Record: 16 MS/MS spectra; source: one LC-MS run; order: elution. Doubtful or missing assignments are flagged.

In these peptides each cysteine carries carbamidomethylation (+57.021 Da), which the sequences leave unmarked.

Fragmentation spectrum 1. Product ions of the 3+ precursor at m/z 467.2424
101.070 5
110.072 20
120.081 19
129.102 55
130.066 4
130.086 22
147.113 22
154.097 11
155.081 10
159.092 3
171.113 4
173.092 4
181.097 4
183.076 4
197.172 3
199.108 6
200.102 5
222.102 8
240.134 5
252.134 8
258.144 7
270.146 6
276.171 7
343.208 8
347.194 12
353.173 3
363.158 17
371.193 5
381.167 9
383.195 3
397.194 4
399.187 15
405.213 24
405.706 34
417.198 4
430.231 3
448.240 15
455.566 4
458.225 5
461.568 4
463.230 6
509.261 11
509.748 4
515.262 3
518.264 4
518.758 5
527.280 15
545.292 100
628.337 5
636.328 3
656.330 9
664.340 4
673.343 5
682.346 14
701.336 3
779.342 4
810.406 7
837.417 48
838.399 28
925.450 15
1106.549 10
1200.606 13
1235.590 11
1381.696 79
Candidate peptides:
1. QAFKGWHPTAEK (0.99)
Monoisotopic mass: 1398.7044 Da | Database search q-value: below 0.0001 | From protein: FAD-binding domain-containing protein (SMACR_07304, A0A8S8ZJW4)
What each peak is: 101.070: a1, 110.072: imm H, 120.081: imm F, 129.102: y1-H2O, 130.066: y2-NH3^2, 130.086: y1-NH3, 147.113: y1, 155.081: internal-TA-H2O, 159.092: imm W, 171.113: internal-PT-CO, 173.092: internal-TA, 181.097: internal-PT-H2O, 183.076: b2-NH3, 199.108: internal-PT, 200.102: b2, 252.134: internal-PTA-H2O, 258.144: y2-H2O, 270.146: internal-PTA, 276.171: internal-FK, 347.194: y3, 381.167: internal-GWH, 399.187: internal-PTAE, 430.231: y4-H2O, 448.240: y4, 461.568: parent-NH3^3, 463.230: y8^2, 509.261: internal-KGWH, 515.262: b5-NH3, 518.264: b9-H2O^2, 518.758: b9-NH3^2, 527.280: y9^2, 545.292: y5, 636.328: y11^2, 664.340: y6-H2O, 682.346: y6, 701.336: b6-NH3, 837.417: b7-H2O, 838.399: b7-NH3, 925.450: y8, 1106.549: b10-H2O, 1200.606: y10, 1235.590: b11-H2O

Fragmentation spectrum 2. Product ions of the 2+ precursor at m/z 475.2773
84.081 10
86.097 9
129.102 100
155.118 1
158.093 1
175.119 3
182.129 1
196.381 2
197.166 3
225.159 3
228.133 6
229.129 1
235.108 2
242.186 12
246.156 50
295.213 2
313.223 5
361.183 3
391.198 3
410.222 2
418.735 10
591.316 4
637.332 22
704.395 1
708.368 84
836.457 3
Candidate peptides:
1. LKAYLDAR (0.99)
Monoisotopic mass: 948.5393 Da | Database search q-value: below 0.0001 | From protein: MSC1 protein (SMACR_07332, A0A8S8ZCX6)
What each peak is: 84.081: imm K-NH3, 86.097: imm L/I, 158.093: y1-NH3, 175.119: y1, 225.159: b2-NH3, 229.129: y2-NH3, 235.108: internal-AY, 242.186: b2, 246.156: y2, 295.213: b3-H2O, 313.223: b3, 361.183: y3, 410.222: y7-NH3^2, 418.735: y7^2, 637.332: y5, 704.395: b6, 708.368: y6, 836.457: y7

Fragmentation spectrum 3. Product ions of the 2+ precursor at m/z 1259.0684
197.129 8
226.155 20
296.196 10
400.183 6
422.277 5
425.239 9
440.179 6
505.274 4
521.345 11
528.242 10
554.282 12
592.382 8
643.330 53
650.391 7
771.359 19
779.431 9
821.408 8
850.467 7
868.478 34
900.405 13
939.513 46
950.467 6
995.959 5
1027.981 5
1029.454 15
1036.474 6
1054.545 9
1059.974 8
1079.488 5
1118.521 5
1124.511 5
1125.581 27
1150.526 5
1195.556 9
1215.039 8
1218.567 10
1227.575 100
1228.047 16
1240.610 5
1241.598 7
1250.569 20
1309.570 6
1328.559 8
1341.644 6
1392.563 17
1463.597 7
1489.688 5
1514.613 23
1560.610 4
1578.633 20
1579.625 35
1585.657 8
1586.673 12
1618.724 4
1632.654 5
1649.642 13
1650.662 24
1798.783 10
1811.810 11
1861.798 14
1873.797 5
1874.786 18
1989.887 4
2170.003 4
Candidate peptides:
1. AAQEGAKDEEM(ox)TDADAPKPVVEEA (0.99)
Monoisotopic mass: 2516.1224 Da | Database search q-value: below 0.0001 | From protein: Heat shock protein Hsp88 (SMACR_01721, A0A8S8ZYJ1)
What each peak is: 197.129: internal-PV, 226.155: internal-PK, 296.196: internal-PVV, 400.183: b4, 422.277: internal-PKPV, 425.239: internal-PVVE, 440.179: b5-NH3, 521.345: internal-PKPVV, 528.242: b6, 554.282: internal-PVVEE, 643.330: y6, 650.391: internal-PKPVVE, 771.359: b8, 850.467: y8-H2O, 868.478: y8, 900.405: b9, 939.513: y9, 1029.454: b10, 1054.545: y10, 1125.581: y11, 1215.039: y23-NH3^2, 1240.610: y12, 1250.569: parent-NH3^2, 1328.559: b13-CH4SO, 1341.644: y13, 1392.563: b13, 1463.597: b14, 1560.610: b15-H2O, 1578.633: b15, 1579.625: b15+i, 1585.657: b16-CH4SO, 1586.673: b16-CH4SO+i, 1632.654: b16-NH3, 1649.642: b16, 1861.798: y17, 1874.786: b18, 1989.887: y18, 2170.003: b21

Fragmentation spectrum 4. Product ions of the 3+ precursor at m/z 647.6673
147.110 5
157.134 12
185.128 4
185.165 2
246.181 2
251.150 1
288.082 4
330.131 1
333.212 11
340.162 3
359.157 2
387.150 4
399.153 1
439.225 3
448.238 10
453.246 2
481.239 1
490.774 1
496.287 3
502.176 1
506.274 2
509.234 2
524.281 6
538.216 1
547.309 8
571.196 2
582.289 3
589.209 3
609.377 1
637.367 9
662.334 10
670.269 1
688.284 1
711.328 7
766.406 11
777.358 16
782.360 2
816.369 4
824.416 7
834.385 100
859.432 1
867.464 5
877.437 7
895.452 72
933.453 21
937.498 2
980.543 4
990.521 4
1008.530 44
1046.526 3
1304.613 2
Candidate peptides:
1. ALTTHLEELVGDDVDSVK (0.99)
Monoisotopic mass: 1939.9739 Da | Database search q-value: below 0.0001 | From protein: Ran guanine nucleotide release factor (SMACR_05916, A0A8S8ZTW3)
What each peak is: 157.134: a2, 185.128: b2, 246.181: y2, 251.150: internal-HL, 288.082: internal-GDD, 330.131: internal-DDV, 333.212: y3, 340.162: internal-TTH, 387.150: internal-VGDD, 439.225: b8-H2O^2, 448.238: y4, 453.246: internal-LTTH, 481.239: internal-THLE, 496.287: a5, 506.274: b5-H2O, 509.234: internal-HLEE, 524.281: b5, 547.309: y5, 637.367: b6, 662.334: y6, 766.406: b7, 777.358: y7, 816.369: y8-H2O, 834.385: y8, 877.437: b8-H2O, 895.452: b8, 933.453: y9, 980.543: a9, 990.521: b9-H2O, 1008.530: b9, 1046.526: y10, 1304.613: y12

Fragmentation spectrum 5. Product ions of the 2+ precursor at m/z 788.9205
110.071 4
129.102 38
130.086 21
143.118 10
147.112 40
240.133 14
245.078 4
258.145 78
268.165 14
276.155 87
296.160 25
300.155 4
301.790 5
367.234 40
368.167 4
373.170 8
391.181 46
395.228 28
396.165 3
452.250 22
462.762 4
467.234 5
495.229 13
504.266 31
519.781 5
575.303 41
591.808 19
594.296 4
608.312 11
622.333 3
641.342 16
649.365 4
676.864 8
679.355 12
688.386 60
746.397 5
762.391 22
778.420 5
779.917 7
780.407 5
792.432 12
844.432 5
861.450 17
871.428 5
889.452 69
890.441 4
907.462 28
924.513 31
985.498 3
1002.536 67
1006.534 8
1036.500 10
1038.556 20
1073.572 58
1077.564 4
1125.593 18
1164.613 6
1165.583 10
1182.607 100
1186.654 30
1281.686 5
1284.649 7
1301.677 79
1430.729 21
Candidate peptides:
1. (pyro)-QLAVGSNHVLALDEK (0.99)
Monoisotopic mass: 1575.8257 Da | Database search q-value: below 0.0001 | From protein: RCC1-like domain-containing protein (SMACR_00722, A0A8S9A1E7)
What each peak is: 110.071: imm H, 129.102: y1-H2O, 130.086: y1-NH3, 147.112: y1, 245.078: internal-DE, 258.145: y2-H2O, 268.165: a3, 276.155: y2, 296.160: b3, 300.155: internal-ALD, 367.234: a4, 373.170: y3-H2O, 391.181: y3, 395.228: b4, 396.165: internal-GSNH, 452.250: b5, 462.762: y8^2, 504.266: y4, 519.781: y9^2, 575.303: y5, 591.808: y11^2, 641.342: y12^2, 676.864: y13^2, 688.386: y6, 779.917: parent-H2O^2, 780.407: parent-NH3^2, 861.450: a9, 889.452: b9, 924.513: y8, 1002.536: b10, 1038.556: y9, 1073.572: b11, 1125.593: y10, 1165.583: y11-NH3, 1182.607: y11, 1186.654: b12, 1281.686: y12, 1284.649: b13-NH3, 1301.677: b13, 1430.729: b14

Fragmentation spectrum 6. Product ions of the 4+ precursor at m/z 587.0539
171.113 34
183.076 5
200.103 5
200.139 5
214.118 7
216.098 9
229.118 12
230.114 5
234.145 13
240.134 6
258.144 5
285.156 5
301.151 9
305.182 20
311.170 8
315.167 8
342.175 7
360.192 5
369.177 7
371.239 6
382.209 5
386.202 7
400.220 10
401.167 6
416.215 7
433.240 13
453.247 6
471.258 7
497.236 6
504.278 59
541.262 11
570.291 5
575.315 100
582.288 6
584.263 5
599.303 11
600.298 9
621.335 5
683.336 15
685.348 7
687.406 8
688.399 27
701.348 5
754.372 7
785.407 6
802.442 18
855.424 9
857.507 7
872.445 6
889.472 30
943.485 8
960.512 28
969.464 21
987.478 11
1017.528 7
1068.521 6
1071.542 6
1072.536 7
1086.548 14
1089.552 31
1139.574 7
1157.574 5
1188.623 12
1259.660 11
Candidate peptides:
1. VASAAAETATNVAVEASNLAAQASK (0.99)
Monoisotopic mass: 2344.1870 Da | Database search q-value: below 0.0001 | From protein: Uncharacterized protein (SMACR_05340, A0A8S8ZSR6)
What each peak is: 171.113: b2, 200.103: internal-AQ, 214.118: internal-NV, 216.098: internal-TN, 229.118: internal-VE, 230.114: internal-ASA, 234.145: y2, 240.134: b3-H2O, 258.144: b3, 285.156: internal-NVA, 301.151: internal-ASAA, 305.182: y3, 311.170: b4-H2O, 315.167: internal-TNV, 342.175: internal-AAQA, 382.209: b5-H2O, 386.202: internal-ATNV, 400.220: b5, 416.215: y4-NH3, 433.240: y4, 453.247: b6-H2O, 471.258: b6, 504.278: y5, 575.315: y6, 582.288: b7-H2O, 600.298: b7, 683.336: b8-H2O, 688.399: y7, 701.348: b8, 754.372: b9-H2O, 802.442: y8, 855.424: b10-H2O, 872.445: y9-NH3, 889.472: y9, 943.485: y10-NH3, 960.512: y10, 969.464: b11-H2O, 987.478: b11, 1071.542: y11-H2O, 1072.536: y11-NH3, 1086.548: b12, 1089.552: y11, 1139.574: b13-H2O, 1157.574: b13, 1188.623: y12, 1259.660: y13

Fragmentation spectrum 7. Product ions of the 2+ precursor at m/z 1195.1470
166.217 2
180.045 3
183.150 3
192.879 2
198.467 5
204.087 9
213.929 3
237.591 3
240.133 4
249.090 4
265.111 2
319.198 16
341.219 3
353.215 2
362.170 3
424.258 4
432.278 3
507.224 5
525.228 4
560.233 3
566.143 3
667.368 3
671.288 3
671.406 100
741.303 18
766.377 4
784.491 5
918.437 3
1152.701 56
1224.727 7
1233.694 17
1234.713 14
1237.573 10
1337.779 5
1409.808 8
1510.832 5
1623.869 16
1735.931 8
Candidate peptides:
1. LYTM(ox)IQGGTANAPISAIPAAIATK (0.90)
Monoisotopic mass: 2388.2723 Da | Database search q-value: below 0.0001 | From protein: Probable glucan endo-1,3-beta-glucosidase eglC (SMACR_00971, A0A8S8ZLF7)
What each peak is: 240.133: internal-PAA, 249.090: internal-TM(ox), 319.198: y3, 353.215: internal-AIPA, 362.170: internal-TM(ox)I, 432.278: y4, 507.224: b4-H2O, 525.228: b4, 671.406: y7, 766.377: b6, 784.491: y8, 1152.701: y12, 1237.573: b12, 1337.779: y14

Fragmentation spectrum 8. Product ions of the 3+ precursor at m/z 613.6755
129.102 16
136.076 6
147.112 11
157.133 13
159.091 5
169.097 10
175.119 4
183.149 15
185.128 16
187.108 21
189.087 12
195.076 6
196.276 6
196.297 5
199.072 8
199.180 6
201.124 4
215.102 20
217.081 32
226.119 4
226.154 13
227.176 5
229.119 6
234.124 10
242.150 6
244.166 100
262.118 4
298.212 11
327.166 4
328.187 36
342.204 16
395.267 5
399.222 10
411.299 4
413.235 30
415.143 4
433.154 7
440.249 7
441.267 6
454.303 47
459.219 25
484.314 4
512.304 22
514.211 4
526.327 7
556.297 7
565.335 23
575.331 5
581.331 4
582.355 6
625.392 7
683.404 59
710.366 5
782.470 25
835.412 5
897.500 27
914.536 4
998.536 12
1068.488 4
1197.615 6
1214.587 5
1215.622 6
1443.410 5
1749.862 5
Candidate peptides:
1. VDLIALSETDVTQPIPK (0.99)
Monoisotopic mass: 1838.0037 Da | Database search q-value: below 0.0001 | From protein: Tyrosine specific protein phosphatases domain-containing protein (SMACR_02700, A0A8S9A808)
What each peak is: 129.102: y1-H2O, 147.112: y1, 157.133: internal-IA-CO, 185.128: internal-IA, 187.108: a2, 189.087: internal-SE-CO, 199.072: internal-SE-H2O, 199.180: internal-LI-CO, 201.124: internal-LS, 215.102: b2, 217.081: internal-SE, 226.119: internal-QP, 226.154: y2-H2O, 227.176: internal-LI, 229.119: internal-DL, 244.166: y2, 298.212: internal-LIA, 327.166: internal-TQP, 328.187: b3, 342.204: y6^2, 413.235: internal-DLIA, 433.154: internal-SETD, 440.249: y8-H2O^2, 441.267: b4, 454.303: y4, 484.314: a5, 512.304: b5, 565.335: y5-NH3, 582.355: y5, 625.392: b6, 683.404: y6, 782.470: y7, 897.500: y8, 998.536: y9, 1197.615: y11-NH3

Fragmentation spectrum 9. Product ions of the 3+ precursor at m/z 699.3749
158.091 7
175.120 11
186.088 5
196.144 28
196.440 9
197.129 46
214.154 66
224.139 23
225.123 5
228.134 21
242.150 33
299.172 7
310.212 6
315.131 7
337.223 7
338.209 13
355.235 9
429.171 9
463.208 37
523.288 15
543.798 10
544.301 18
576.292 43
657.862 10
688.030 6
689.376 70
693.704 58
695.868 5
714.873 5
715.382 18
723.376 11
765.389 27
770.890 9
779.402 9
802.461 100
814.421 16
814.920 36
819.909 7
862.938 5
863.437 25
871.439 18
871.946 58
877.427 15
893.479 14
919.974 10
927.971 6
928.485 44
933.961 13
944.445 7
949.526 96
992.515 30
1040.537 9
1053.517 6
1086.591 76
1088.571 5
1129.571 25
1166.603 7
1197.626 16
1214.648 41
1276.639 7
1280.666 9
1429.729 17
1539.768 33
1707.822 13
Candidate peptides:
1. QLINAQDVQHFLLLCQR (0.99)
Monoisotopic mass: 2095.0997 Da | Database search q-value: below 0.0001 | From protein: Fatty acid synthase subunit beta (SMACR_00840, A0A8S8ZKQ6)
What each peak is: 158.091: y1-NH3, 175.120: y1, 186.088: internal-NA, 214.154: a2, 224.139: b2-H2O, 225.123: b2-NH3, 228.134: internal-IN, 242.150: b2, 299.172: internal-INA, 315.131: internal-AQD, 337.223: b3-H2O, 338.209: b3-NH3, 355.235: b3, 429.171: internal-NAQD, 463.208: y3, 523.288: b5-NH3, 543.798: y8^2, 576.292: y4, 689.376: y5, 693.704: parent-NH3^3, 695.868: b12-NH3^2, 714.873: y11^2, 765.389: b7-H2O, 802.461: y6, 814.421: y13^2, 862.938: y14-NH3^2, 871.439: y14^2, 949.526: y7, 992.515: b9-H2O, 1086.591: y8, 1129.571: b10-H2O, 1197.626: y9-NH3, 1214.648: y9, 1276.639: b11-H2O, 1539.768: y12-NH3

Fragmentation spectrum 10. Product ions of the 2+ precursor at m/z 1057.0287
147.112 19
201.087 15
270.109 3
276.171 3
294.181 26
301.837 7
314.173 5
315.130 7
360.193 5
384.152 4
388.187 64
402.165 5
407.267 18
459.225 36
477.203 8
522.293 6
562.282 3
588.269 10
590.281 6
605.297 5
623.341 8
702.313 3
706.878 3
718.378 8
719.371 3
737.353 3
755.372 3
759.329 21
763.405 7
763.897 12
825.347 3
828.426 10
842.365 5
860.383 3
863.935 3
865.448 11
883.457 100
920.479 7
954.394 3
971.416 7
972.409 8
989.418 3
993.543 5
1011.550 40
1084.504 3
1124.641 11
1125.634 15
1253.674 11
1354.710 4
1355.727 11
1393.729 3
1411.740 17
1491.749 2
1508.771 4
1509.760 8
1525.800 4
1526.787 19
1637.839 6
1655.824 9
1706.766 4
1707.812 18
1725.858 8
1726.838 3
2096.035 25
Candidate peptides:
1. (pyro)-QYLAENGTEIKPYTDLFK (0.99)
Monoisotopic mass: 2112.0415 Da | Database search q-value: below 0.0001 | From protein: Probable Xaa-Pro aminopeptidase P (SMACR_08089, A0A8S8ZKU6)
What each peak is: 147.112: y1, 201.087: internal-AE, 276.171: y2-H2O, 294.181: y2, 314.173: internal-LAE, 315.130: internal-AEN, 360.193: a3, 388.187: b3, 402.165: internal-ENGT, 407.267: y3, 459.225: b4, 522.293: y4, 588.269: b5, 590.281: internal-PYTDL, 623.341: y5, 702.313: b6, 737.353: b13-NH3^2, 759.329: b7, 763.405: y13^2, 842.365: b8-H2O, 860.383: b8, 865.448: y7-H2O, 883.457: y7, 971.416: b9-H2O, 972.409: b9-NH3, 989.418: b9, 993.543: y8-H2O, 1011.550: y8, 1084.504: b10-H2O, 1124.641: y9, 1253.674: y10, 1354.710: y11, 1393.729: y12-H2O, 1411.740: y12, 1508.771: y13-NH3, 1525.800: y13, 1706.766: b15, 1725.858: y15

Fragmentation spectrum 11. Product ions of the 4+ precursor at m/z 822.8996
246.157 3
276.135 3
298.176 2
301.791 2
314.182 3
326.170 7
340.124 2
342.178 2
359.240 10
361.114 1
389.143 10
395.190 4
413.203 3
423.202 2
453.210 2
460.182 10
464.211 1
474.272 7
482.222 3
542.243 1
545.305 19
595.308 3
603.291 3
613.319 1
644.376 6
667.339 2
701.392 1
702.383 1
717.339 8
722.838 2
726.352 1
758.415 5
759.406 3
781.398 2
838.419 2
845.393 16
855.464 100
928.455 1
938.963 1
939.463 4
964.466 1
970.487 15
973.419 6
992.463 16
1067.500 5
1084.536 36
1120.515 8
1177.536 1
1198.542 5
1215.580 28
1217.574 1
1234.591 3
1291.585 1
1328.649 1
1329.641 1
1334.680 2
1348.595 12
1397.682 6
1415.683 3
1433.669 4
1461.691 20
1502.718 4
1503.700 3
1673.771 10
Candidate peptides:
1. LRDM(ox)ANQFQGGGGLPDISSLMNDPNVADLAR (0.99)
Monoisotopic mass: 3287.5663 Da | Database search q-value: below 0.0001 | From protein: SGTA homodimerisation domain-containing protein (SMACR_03770, A0A8S8ZHQ7)
What each peak is: 246.157: y2, 276.135: internal-QF, 314.182: y6-NH3^2, 326.170: internal-LPD, 359.240: y3, 361.114: internal-MND, 413.203: internal-PDIS, 423.202: b7^2, 474.272: y4, 545.305: y5, 603.291: b5, 613.319: internal-PDISSL, 644.376: y6, 717.339: b6, 722.838: b14-NH3^2, 758.415: y7, 781.398: b7-CH4SO, 845.393: b7, 855.464: y8, 928.455: b18-H2O^2, 964.466: a8, 970.487: y9, 992.463: b8, 1067.500: y10-NH3, 1084.536: y10, 1120.515: b9, 1177.536: b10, 1198.542: y11-NH3, 1215.580: y11, 1217.574: b23^2, 1291.585: b12, 1328.649: y12, 1329.641: y12+i, 1348.595: b13, 1397.682: y13-H2O, 1415.683: y13, 1461.691: b14, 1502.718: y14, 1673.771: b16

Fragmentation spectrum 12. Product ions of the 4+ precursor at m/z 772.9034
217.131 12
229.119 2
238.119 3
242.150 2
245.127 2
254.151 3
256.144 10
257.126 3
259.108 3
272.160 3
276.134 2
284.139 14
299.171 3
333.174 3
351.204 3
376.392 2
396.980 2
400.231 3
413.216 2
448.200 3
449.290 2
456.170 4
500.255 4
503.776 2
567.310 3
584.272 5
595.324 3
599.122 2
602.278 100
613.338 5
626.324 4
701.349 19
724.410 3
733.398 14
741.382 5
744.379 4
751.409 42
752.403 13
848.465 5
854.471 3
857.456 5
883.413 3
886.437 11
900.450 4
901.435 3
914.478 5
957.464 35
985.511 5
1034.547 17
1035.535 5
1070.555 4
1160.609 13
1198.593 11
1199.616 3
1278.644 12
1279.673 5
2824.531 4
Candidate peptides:
1. VVLHSSQPWPFPASLMIGAIGQAVPGDGEK (0.90)
Monoisotopic mass: 3087.5852 Da | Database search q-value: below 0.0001 | From protein: NAD(+) diphosphatase (SMACR_06704, A0A8S8ZWD5)
What each peak is: 242.150: internal-IGA, 245.127: internal-PF, 254.151: internal-VPG, 256.144: internal-PW-CO, 257.126: internal-GQA, 272.160: internal-ASL, 284.139: internal-PW, 299.171: internal-IGQ, 333.174: y3, 413.216: internal-PFPA, 448.200: y4, 449.290: b4, 456.170: internal-PGDGE, 500.255: internal-PFPAS, 584.272: y6-H2O, 602.278: y6, 613.338: internal-PFPASL, 701.349: y7, 733.398: b7-H2O, 751.409: b7, 848.465: b8, 857.456: y18^2, 883.413: y9-NH3, 900.450: y9, 957.464: y10, 1034.547: b9, 1070.555: y11, 1160.609: y23-H2O^2, 1198.593: y13, 1278.644: b11

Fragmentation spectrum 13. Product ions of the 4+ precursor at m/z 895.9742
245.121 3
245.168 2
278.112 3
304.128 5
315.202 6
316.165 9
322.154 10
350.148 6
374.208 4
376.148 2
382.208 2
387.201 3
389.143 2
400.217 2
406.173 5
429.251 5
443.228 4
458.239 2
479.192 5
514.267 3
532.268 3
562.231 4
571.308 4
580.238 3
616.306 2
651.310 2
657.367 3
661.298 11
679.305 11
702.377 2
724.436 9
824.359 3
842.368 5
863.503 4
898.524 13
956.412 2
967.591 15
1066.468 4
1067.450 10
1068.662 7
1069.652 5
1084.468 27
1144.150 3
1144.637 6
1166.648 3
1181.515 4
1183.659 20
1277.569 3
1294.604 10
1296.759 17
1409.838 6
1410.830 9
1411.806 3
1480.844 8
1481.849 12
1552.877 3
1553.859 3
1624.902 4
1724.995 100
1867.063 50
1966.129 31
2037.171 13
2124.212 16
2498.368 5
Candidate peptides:
1. WYETVYNQPIYSAVAAPFALLDTPKLTNVAPK (0.99)
Monoisotopic mass: 3579.8654 Da | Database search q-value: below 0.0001 | From protein: Uncharacterized protein (SMACR_02671, A0A8S9A356)
What each peak is: 278.112: internal-YN, 315.202: y3, 316.165: internal-APF, 322.154: a2, 350.148: b2, 374.208: internal-PIY, 382.208: internal-NVAP, 387.201: internal-AAPF, 406.173: internal-YNQ, 429.251: internal-PFAL, 479.192: b3, 562.231: b4-H2O, 580.238: b4, 651.310: a5, 661.298: b5-H2O, 679.305: b5, 724.436: y7-H2O, 824.359: b6-H2O, 842.368: b6, 898.524: y17^2, 956.412: b7, 967.591: y9, 1066.468: b8-H2O, 1067.450: b8-NH3, 1084.468: b8, 1144.150: y22^2, 1166.648: y11-NH3, 1181.515: b9, 1183.659: y11, 1277.569: b10-NH3, 1294.604: b10, 1296.759: y12, 1409.838: y13, 1410.830: y13+i, 1724.995: y16, 1867.063: y18, 1966.129: y19, 2037.171: y20, 2124.212: y21

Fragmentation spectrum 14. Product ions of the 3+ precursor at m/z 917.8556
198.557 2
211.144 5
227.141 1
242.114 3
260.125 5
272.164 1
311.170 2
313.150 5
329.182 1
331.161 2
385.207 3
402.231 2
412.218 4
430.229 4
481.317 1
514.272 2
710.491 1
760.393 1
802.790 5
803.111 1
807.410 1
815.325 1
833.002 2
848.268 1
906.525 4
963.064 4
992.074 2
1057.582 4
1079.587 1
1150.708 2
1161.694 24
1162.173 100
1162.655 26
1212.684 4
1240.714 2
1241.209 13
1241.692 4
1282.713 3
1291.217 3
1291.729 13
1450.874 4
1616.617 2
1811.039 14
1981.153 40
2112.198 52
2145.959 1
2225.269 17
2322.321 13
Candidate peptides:
1. AVTGTPIMGLFNVSGRPLTELVPLIR (0.90)
Monoisotopic mass: 2750.5517 Da | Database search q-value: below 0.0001 | From protein: Alpha-galactosidase (SMACR_05810, A0A8S8ZLT1)
What each peak is: 211.144: internal-PI, 242.114: internal-TGT-H2O, 260.125: internal-TGT, 272.164: b3, 311.170: b4-H2O, 329.182: b4, 402.231: a5, 412.218: b5-H2O, 430.229: b5, 481.317: y4-NH3, 710.491: y6, 1150.708: y10, 1161.694: y21^2, 1240.714: y23^2, 1282.713: y24-NH3^2, 1291.217: y24^2, 1450.874: y13, 1811.039: y16, 1981.153: y18, 2112.198: y19, 2225.269: y20, 2322.321: y21

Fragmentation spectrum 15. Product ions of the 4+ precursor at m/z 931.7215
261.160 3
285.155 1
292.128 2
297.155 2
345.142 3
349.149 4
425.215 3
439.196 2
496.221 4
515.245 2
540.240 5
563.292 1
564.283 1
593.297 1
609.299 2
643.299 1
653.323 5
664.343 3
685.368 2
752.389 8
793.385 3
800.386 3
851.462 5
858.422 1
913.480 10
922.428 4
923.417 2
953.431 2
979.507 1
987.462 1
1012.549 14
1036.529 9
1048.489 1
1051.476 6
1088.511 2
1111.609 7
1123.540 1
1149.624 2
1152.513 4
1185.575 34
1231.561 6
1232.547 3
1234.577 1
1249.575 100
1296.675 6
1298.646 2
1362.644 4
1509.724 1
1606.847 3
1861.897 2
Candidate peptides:
1. IFPQAQDIVVQGISEQLGYQFIPTEEETQM(ox)LR (0.99)
Monoisotopic mass: 3722.8502 Da | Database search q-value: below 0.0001 | From protein: Uncharacterized protein (SMACR_08539, A0A8S9A026)
What each peak is: 261.160: b2, 285.155: internal-VQG, 292.128: internal-YQ, 297.155: internal-PQA, 345.142: internal-SEQ, 349.149: internal-GYQ, 425.215: internal-PQAQ, 439.196: internal-YQF, 496.221: internal-GYQF, 540.240: internal-PQAQD, 563.292: y4, 653.323: internal-PQAQDI, 664.343: y5, 685.368: b6, 793.385: y6, 800.386: b7, 913.480: b8, 922.428: y7, 1012.549: b9, 1051.476: y8, 1111.609: b10, 1152.513: y9, 1185.575: y10-CH4SO, 1231.561: y10-H2O, 1232.547: y10-NH3, 1234.577: y21-NH3^2, 1249.575: y10, 1296.675: b12, 1362.644: y11, 1509.724: y12

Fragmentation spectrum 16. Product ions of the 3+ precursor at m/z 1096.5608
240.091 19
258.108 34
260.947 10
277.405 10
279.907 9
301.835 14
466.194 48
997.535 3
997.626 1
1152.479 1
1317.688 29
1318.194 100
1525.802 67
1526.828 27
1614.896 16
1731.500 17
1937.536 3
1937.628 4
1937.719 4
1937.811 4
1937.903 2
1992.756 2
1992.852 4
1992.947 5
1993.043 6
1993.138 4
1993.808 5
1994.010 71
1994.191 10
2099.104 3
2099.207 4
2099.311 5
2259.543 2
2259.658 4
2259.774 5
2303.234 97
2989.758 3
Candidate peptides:
1. (pyro)-QPEQSTPSFPVLPFSHPVLDEFLTSVHLR (0.60)
What each peak is: 466.194: b4, 997.535: y17^2, 1317.688: y23^2, 1525.802: y13, 1994.010: y17, 2303.234: y20

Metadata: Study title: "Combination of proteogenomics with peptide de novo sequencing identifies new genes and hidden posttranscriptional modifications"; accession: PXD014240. Taxon: Sordaria macrospora. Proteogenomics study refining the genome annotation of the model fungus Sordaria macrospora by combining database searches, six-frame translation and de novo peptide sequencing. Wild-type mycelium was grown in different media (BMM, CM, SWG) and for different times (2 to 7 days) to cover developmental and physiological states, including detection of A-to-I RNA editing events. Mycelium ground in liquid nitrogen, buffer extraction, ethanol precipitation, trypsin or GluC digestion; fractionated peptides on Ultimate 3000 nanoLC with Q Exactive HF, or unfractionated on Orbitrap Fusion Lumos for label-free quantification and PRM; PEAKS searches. Conditions of this sample: strain: R19027 (wild type); genotype: wild type; genome: PRJNA391581; material: mycelium; time: 7 days; medium: BMM liquid medium; method: trypsin digestion, pH 8. Proteins were cut into peptides with trypsin.